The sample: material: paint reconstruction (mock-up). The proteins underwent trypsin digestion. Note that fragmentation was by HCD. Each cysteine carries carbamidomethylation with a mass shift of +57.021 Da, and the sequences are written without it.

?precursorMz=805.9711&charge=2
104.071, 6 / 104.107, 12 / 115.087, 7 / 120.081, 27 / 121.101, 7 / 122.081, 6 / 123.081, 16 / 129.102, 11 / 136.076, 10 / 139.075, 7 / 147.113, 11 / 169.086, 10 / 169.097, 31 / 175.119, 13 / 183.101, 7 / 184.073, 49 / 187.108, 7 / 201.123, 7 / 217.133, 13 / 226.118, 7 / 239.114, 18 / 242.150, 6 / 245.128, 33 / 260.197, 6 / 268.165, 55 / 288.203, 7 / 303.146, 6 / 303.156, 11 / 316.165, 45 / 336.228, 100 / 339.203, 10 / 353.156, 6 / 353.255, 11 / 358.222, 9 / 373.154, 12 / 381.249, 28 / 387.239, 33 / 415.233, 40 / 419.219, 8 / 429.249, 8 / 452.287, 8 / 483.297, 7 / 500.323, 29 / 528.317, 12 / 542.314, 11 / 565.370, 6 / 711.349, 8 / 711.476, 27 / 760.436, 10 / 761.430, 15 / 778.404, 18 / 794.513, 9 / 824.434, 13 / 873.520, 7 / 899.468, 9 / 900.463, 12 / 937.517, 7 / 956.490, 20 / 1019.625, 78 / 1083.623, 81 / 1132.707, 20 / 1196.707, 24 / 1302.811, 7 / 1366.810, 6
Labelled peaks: y1 (147.113), y2 (260.197), y6 (711.476), y9 (1083.623), y9++ (542.314), y10 (1196.707), y12 (1366.810), b2 (245.128), b3 (316.165), b4 (415.233), b5 (528.317), b8 (900.463), y1-H2O (129.102), y7-CH4SO (794.513), y9-CH4SO (1019.625), y10-CH4SO (1132.707), y12-CH4SO (1302.811), a2 (217.133), a4 (387.239), a5 (500.323), int(PAV) (268.165), int(LPQ) (339.203), int(PQM(+15.99)) (373.154), int(PAVL) (381.249), int(PLQL) (452.287), int(PLQLI) (565.370), int(PQM(+15.99)PLQ) (711.349), F immonium (120.081)
Best hit: FPAVLPQM(+15.99)PLQLIK
Reliability: 0.98
Formula: C77H127N17O18S
Error: +0.7 ppm
Intensity explained: 57%
Cleavages seen: 7 of 13
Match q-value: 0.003
Observed mass: 1609.928 Da
Stretches of unproven order: F1-P2, P6-M8, P9-L12